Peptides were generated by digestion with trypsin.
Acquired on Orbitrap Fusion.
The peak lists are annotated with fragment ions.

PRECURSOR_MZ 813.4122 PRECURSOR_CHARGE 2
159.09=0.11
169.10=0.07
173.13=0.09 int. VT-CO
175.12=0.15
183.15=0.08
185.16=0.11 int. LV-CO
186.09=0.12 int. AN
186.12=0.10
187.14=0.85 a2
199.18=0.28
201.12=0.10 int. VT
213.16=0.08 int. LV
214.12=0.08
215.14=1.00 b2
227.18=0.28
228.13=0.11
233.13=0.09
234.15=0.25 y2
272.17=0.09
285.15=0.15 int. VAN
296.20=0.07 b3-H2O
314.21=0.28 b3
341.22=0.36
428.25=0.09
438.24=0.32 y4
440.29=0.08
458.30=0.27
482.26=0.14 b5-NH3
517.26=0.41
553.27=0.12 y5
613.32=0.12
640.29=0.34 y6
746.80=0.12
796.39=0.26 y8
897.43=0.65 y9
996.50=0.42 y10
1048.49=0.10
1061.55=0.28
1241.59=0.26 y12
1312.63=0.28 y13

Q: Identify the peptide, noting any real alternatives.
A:
#1 TLVANMVTGVSDGFSK (firm, 99%)

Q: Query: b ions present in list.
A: b2 and b3.

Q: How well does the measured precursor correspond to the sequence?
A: We calculate m/z 813.4138, so the error is -2.0 ppm.